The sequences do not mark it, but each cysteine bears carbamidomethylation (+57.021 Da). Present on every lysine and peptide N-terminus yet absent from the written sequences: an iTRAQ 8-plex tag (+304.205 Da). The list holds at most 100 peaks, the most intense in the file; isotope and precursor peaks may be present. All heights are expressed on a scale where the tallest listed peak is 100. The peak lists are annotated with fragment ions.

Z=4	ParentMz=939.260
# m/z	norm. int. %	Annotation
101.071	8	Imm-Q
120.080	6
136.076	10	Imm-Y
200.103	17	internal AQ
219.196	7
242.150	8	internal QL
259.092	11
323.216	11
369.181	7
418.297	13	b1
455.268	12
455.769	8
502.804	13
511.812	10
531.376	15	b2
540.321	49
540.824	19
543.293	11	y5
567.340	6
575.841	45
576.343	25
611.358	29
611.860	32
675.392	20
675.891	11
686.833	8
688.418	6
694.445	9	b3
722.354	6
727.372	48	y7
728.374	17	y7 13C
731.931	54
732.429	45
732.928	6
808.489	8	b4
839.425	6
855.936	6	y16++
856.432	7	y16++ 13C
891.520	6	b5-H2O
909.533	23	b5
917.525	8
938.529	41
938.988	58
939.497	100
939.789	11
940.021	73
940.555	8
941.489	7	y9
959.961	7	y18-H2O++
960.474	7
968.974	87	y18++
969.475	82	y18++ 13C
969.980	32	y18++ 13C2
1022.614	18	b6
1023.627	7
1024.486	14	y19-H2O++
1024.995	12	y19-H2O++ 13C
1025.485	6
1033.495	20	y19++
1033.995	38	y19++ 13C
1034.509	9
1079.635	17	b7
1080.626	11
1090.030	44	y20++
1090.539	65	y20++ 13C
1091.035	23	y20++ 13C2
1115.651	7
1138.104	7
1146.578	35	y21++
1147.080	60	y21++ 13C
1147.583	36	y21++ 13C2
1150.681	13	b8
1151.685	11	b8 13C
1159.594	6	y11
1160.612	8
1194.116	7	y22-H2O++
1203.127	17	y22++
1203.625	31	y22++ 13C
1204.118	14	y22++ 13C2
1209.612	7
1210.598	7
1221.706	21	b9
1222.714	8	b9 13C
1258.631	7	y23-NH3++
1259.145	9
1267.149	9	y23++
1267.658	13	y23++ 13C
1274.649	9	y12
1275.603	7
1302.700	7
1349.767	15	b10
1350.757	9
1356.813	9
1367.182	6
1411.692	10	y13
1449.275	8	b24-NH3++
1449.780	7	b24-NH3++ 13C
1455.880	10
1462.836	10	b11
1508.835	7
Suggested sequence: LLYNTLGAAQLILEPEGELHDFATLPSPEAAR
Posterior probability: 99%
Modifications: only the fixed ones
Explained intensity: 53%
Protein: Phosphoinositide phospholipase C (PHATRDRAFT_49771, B7GBU7)
Location: 520-551
Stretches of unproven order: P15-E16, G17-L19, F22-A23, T24-L25, P26-S27, P28-R32

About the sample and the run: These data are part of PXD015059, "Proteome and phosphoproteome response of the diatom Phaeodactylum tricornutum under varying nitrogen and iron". The sample derives from Phaeodactylum tricornutum. Sample details: material: cells. Proteins were digested with trypsin. The mass spectrometer used for acquisition was LTQ Orbitrap Velos.